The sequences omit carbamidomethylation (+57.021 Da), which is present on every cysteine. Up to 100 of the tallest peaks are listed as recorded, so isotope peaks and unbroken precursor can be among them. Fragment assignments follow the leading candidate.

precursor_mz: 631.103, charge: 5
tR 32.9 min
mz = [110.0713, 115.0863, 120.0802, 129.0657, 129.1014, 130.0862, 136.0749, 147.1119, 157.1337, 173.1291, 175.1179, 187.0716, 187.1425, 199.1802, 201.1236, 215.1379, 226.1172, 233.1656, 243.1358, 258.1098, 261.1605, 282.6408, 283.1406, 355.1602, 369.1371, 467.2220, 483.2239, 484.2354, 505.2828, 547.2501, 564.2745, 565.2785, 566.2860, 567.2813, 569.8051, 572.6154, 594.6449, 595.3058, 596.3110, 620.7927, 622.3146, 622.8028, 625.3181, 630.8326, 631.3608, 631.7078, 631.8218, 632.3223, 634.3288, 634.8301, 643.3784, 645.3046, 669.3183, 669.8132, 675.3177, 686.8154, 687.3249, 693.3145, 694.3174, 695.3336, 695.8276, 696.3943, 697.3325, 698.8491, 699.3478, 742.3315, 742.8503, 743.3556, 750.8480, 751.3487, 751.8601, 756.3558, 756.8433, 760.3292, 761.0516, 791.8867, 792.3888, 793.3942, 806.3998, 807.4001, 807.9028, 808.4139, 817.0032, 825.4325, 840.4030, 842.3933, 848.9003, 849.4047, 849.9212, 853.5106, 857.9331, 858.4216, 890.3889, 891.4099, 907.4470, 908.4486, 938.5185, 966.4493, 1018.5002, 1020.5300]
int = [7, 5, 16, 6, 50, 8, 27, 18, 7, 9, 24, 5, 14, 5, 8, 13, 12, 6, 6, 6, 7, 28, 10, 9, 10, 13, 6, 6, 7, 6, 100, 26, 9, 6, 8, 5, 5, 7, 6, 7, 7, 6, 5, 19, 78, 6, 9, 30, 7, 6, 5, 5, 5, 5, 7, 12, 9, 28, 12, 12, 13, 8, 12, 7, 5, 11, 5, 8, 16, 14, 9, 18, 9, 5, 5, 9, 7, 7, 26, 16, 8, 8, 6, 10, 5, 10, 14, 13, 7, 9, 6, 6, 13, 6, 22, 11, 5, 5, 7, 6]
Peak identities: {"175.1179": "y1 +R", "697.3325": "y5", "825.4325": "y6 +K", "938.5185": "y7 +L", "505.2828": "y8(2+) +A", "569.8051": "y9(2+) +E", "634.3288": "y10(2+) +E", "698.8491": "y11(2+) +E", "756.3558": "y12(2+) +D", "791.8867": "y13(2+) +A", "842.3933": "y14(2+) +T", "258.1098": "b2 +QE", "625.3181": "y10-H2O(2+)", "369.1371": "b3-NH3", "620.7927": "b10-H2O(2+)", "669.3183": "b11-H2O(2+)", "110.0713": "immonium H", "634.8301": "y10(2+) iso1", "699.3478": "y11(2+) iso1", "792.3888": "y13(2+) iso1"}
Assignment: QEQINCVTREPLTADEEEALKQEHQR
Match probability: 99%
Chemical formula: C129H211N41O49S; Matched intensity: 15%; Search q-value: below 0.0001; Source protein: Bromodomain adjacent to zinc finger domain protein 1A (BAZ1A, Q9NRL2); Location: 759-784; Taxon: Homo sapiens; Observed mass: 3150.479 Da; Residues whose order the peaks leave open: Q1-E2, Q3-L12, Q22-Q25

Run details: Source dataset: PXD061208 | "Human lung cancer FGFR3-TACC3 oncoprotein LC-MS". The specimen is from Homo sapiens. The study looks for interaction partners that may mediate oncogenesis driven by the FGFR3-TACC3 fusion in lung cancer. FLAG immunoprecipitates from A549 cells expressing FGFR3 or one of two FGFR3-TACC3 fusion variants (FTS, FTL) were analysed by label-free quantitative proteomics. The sample: strain: A549; material: cell lysate immunoprecipitate; extract: anti-FLAG immunoprecipitation. The peptides result from digestion with trypsin. Instrument = Orbitrap Exploris 480; fragmentation = HCD.